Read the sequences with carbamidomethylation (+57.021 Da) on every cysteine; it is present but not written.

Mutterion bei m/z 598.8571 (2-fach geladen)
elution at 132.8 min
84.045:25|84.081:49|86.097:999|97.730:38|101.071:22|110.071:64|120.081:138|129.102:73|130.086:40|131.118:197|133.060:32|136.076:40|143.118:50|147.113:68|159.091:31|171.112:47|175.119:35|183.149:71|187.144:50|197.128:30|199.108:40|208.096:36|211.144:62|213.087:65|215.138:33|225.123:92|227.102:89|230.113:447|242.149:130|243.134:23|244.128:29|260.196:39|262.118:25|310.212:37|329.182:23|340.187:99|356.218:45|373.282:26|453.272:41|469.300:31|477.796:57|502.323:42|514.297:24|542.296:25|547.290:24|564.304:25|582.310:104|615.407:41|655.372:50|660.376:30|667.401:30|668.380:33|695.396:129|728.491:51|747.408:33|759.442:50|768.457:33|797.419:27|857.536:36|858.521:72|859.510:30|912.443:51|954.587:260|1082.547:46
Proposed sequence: IQ(+0.98)PEILELIK [confident]
Modifications: deamidation on Q2; Cleavages seen: 8 of 9; Observed mass: 1195.700 Da; Residues the ladder does not order: I1-Q2
Peak identities:
84.045:25 <imm E-H2O>|84.081:49 <imm K-NH3>|86.097:999 <imm L/I>|97.730:38 <?>|101.071:22 <?>|110.071:64 <?>|120.081:138 <?>|129.102:73 <y1-H2O>|130.086:40 <y1-NH3>|131.118:197 <?>|133.060:32 <?>|136.076:40 <?>|143.118:50 <?>|147.113:68 <y1>|159.091:31 <?>|171.112:47 <?>|175.119:35 <?>|183.149:71 <?>|187.144:50 <?>|197.128:30 <?>|199.108:40 <internal-Q(+0.98)P-CO>|208.096:36 <?>|211.144:62 <?>|213.087:65 <?>|215.138:33 <a2>|225.123:92 <b2-H2O>|227.102:89 <internal-Q(+0.98)P>|230.113:447 <?>|242.149:130 <?>|243.134:23 <b2>|244.128:29 <?>|260.196:39 <y2>|262.118:25 <?>|310.212:37 <?>|329.182:23 <?>|340.187:99 <b3>|356.218:45 <internal-EIL>|373.282:26 <y3>|453.272:41 <internal-PEIL>|469.300:31 <internal-ILEL>|477.796:57 <y8^2>|502.323:42 <y4>|514.297:24 <?>|542.296:25 <?>|547.290:24 <?>|564.304:25 <b5-H2O>|582.310:104 <b5>|615.407:41 <y5>|655.372:50 <?>|660.376:30 <?>|667.401:30 <a6>|668.380:33 <?>|695.396:129 <b6>|728.491:51 <y6>|747.408:33 <?>|759.442:50 <?>|768.457:33 <?>|797.419:27 <?>|857.536:36 <y7>|858.521:72 <?>|859.510:30 <?>|912.443:51 <?>|954.587:260 <y8>|1082.547:46 <?>

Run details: Source organism: Mus musculus. Enzyme: trypsin. Spectra from Q Exactive Plus, fragmentation method HCD.